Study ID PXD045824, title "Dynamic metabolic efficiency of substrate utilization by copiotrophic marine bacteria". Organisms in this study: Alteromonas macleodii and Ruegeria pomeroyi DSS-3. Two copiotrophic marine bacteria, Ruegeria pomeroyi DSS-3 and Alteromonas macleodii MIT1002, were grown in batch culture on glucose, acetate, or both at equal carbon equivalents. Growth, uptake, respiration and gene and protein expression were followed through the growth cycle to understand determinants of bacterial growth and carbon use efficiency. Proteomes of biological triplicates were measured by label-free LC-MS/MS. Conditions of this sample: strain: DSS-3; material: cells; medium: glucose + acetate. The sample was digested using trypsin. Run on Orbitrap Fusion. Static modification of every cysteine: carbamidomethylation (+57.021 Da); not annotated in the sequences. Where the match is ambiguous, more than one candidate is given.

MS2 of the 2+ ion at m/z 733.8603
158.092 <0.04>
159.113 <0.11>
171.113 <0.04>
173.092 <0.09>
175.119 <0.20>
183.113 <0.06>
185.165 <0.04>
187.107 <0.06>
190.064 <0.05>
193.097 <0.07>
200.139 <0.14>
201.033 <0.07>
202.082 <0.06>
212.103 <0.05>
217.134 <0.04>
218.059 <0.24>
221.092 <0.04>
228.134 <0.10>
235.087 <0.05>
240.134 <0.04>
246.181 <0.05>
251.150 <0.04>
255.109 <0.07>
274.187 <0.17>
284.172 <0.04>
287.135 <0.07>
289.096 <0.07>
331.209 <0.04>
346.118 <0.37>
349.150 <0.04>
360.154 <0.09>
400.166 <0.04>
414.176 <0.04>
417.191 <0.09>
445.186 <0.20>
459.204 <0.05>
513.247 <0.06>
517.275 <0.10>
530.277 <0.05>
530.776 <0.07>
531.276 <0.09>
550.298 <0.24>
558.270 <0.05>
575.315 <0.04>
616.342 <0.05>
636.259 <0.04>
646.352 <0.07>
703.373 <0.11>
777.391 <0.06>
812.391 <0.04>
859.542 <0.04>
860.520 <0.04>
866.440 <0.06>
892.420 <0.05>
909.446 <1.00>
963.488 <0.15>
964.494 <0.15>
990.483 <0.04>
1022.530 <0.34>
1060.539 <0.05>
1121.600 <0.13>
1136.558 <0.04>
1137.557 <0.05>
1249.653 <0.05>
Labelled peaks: y_1 +R (175.119) | y_2 +V (274.187) | y_4 +FE (550.298) | y_6 +FD (812.391) | y_7 +P (909.446) | y_8 +L (1022.530) | y_9 +V (1121.600) | y_10 +Q (1249.653) | b_2 +GC (218.059) | b_3 +Q (346.118) | b_4 +V (445.186) | b_5 +L (558.270) | y_1-NH3 (158.092) | y_7-NH3 (892.420) | a_2 (190.064) | a_4 (417.191) | a_5 (530.277) | int QV-CO (200.139) | int QV (228.134) | int CQ (289.096) | int PFD (360.154)
Candidates, best first: {"GCQVLPFDFEVR": "99%"}
Modifications: only the fixed ones; Formula: C66H99N17O19S; Calculated monoisotopic mass: 1465.7024 Da; Share of listed intensity explained: 58%; Backbone bonds with an ion: 8 of 11; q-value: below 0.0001; Protein match: TROVE domain protein (SPO0157, Q5LWW2); Species: Ruegeria pomeroyi; Precursor neutral mass: 1465.706 Da; Residues whose order the peaks leave open: G1-C2, F7-D8, F9-E10
Probably mixed in: SNFLLHYNFPPYSVGEVGR, charge 3, m/z 732.70; its peaks: b_2 (202.082) | y_3 (331.209) | b_3 (349.150) | y_5 (517.275) | b_5 (575.315) | y_6 (616.342) | y_7 (703.373) | y_8 (866.440) | y_9 (963.488) | y_10 (1060.539) | b_9 (1136.558)